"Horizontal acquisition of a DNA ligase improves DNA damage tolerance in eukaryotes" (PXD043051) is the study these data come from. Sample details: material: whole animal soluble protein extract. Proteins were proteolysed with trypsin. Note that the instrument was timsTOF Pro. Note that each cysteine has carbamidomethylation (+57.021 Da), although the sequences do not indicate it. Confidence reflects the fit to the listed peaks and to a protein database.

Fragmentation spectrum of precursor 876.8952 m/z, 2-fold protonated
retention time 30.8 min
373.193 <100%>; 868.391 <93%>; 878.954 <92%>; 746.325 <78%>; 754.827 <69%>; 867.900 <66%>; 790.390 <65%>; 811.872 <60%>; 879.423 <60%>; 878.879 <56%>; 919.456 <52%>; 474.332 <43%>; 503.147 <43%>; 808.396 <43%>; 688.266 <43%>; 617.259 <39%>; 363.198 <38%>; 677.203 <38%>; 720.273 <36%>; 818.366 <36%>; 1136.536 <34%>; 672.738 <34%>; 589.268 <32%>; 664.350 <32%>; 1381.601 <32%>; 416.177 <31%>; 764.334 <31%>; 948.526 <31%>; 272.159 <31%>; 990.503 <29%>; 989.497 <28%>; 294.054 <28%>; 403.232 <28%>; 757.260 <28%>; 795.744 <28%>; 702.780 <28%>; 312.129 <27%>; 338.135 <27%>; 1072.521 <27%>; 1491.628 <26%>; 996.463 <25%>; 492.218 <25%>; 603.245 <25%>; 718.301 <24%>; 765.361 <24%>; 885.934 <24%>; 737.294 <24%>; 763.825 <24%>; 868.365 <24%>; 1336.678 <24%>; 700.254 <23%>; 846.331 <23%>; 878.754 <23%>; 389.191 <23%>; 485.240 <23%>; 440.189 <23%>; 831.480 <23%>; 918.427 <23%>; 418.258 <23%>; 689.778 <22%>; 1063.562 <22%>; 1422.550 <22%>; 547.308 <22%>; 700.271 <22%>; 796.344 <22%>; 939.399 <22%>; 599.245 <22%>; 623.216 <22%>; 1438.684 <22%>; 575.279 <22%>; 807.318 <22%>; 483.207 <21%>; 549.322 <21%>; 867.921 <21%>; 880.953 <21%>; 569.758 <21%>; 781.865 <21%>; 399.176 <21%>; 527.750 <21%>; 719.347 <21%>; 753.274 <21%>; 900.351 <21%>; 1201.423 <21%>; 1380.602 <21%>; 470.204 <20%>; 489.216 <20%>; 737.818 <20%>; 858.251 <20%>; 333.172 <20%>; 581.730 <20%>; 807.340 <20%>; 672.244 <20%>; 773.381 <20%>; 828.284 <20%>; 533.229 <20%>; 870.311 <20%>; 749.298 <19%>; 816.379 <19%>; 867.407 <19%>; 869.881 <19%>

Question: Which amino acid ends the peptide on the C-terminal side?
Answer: K, that is, lysine.

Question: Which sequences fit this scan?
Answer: MLQDEM(ox)AQQDESIAK (prob. 0.99)

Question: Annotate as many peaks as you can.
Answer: 547.308 -> y5, 790.390 -> y7, 989.497 -> y9, 1136.536 -> y10, 1380.602 -> y12, 754.827 -> y13++, 373.193 -> b3, 617.259 -> b5, 1422.550 -> b12, 773.381 -> y7-NH3, 1072.521 -> y10-CH4SO, 1491.628 -> y13-NH3, 746.325 -> y13-NH3++, 470.204 -> b4-H2O, 599.245 -> b5-H2O, 589.268 -> a5, 867.900 -> precursor-H2O++, 868.391 -> precursor-NH3++, 272.159 -> int. SIA, 990.503 -> y9 isotope, 1381.601 -> y12 isotope

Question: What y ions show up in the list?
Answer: y5, y7, y9, y10, y12 and y13.

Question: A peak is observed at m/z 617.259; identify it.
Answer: The identity of the m/z 617.259 peak is b5: the first 5 residues (MLQDE), charge 1+.